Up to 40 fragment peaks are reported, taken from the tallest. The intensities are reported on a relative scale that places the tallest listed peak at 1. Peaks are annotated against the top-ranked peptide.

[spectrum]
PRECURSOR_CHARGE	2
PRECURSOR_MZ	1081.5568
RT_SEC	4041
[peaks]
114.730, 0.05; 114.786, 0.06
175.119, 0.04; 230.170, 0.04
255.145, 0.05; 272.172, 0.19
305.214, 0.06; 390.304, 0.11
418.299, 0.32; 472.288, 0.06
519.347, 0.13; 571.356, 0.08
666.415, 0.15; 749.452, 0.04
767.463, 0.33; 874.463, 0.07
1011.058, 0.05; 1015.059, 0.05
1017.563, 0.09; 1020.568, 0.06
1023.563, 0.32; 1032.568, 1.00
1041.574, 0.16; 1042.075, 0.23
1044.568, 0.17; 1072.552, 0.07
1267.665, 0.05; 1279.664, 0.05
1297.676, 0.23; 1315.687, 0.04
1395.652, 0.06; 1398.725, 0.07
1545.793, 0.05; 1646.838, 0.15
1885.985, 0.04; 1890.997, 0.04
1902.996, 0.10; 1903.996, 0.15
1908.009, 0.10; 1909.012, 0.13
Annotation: y1 (175.119); y2 (272.172); y4 (472.288); y5 (571.356); y8 (874.463); y10 (1044.568); y13 (1395.652); b1 (418.299); b2 (519.347); b3 (666.415); b4 (767.463); y2-NH3 (255.145); y13-H3PO4 (1297.676); y14-H3PO4 (1398.725); y15-H3PO4 (1545.793); y16-H3PO4 (1646.838); b4-H2O (749.452); b7-H3PO4 (1020.568); a1 (390.304); p-H3PO4²⁺ (1032.568); p-H2O²⁺ (1072.552); tag ion (305.214)
Interpretation: [+304.2071]-ITFTPSS[+79.9663]GISSEVTVPR
Chance of being right: 80%
Runners-up: [+304.2071]-ITFTPS[+79.9663]SGISSEVTVPR (20%)
Protein match: Tenascin-R (Tnr, Q8BYI9)
Location: 718-734
Neutral mass: 2161.099 Da

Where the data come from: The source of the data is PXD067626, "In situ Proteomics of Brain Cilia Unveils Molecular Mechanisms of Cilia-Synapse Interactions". Species: Mus musculus. Sample conditions: extract: streptavidin-enriched biotinylated proteins. Digest: trypsin. Peptide fragmentation: HCD.